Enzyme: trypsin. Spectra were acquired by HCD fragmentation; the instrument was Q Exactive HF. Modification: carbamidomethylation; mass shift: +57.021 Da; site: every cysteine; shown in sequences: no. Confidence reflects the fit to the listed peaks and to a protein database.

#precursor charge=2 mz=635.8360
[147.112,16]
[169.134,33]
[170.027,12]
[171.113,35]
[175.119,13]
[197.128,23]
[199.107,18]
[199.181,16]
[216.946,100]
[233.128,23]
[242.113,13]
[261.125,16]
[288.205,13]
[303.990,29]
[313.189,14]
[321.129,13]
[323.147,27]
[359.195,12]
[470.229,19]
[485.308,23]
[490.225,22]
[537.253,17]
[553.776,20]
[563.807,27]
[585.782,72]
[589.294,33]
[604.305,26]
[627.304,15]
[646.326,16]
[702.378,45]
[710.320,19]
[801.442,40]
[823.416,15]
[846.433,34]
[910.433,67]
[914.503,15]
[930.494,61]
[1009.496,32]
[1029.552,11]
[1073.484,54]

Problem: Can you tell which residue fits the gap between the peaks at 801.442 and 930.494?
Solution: Spacing 129.052 -> glutamate (E), residue mass 129.043.

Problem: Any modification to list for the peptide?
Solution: None to report.

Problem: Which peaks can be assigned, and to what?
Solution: 175.119 [y1 +R]; 490.225 [y4 +EGE]; 589.294 [y5 +V]; 702.378 [y6 +L]; 801.442 [y7 +V]; 930.494 [y8 +E]; 1029.552 [y9 +V]; 563.807 [y10^2 +P]; 242.113 [b3 +SGP]; 470.229 [b5 +VE]

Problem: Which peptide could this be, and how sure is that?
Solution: {"SGPVEVLVEGER": "99%"}

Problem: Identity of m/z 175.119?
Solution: The ion y1 accounts for m/z 175.119: the last residue (R), charge 1+.